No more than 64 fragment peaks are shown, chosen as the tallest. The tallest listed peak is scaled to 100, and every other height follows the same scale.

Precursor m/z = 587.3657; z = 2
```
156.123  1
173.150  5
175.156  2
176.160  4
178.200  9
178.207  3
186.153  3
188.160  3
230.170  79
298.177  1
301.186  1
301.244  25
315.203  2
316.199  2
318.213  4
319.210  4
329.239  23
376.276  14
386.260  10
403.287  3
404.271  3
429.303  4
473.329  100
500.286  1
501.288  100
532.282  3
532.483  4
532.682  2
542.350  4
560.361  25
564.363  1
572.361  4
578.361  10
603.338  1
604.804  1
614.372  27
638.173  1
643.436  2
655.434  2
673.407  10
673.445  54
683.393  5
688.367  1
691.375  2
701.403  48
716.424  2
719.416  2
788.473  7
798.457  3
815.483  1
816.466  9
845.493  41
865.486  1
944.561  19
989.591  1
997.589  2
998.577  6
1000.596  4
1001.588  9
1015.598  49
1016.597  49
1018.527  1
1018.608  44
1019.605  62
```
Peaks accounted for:
- tag ion, 230.170
- internal LSP, 298.177
- a1+, 301.244
- b1+, 329.239
- y1+, 376.276
- b2+, 386.260
- y2+, 473.329
- b3+, 501.288
- y3-H2O+, 542.350
- y3+, 560.361
- p-H2O++, 578.361
- b4+, 614.372
- y4-H2O+, 655.434
- a5+, 673.407
- y4+, 673.445
- b5-H2O+, 683.393
- b5+, 701.403
- y5+, 788.473
- b6+, 798.457
- y6+, 845.493
Likeliest peptide: [TMT6plex]-VGDLSPK[TMT6plex], probability 0.99
Error: -0.2 ppm
Observed mass: 1172.717 Da

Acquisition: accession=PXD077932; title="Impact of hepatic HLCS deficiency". Material from Mus musculus was analysed. Sample conditions: run type: fraction series; material: liver; genotype: Hlcs floxed; time: 24 h fasted; tmt mix: eGFP-injected control and iCre-injected Hlcs liver knockout; fraction: 6. Enzyme used for proteolysis: trypsin. Spectra were recorded on Orbitrap Fusion Lumos using HCD fragmentation.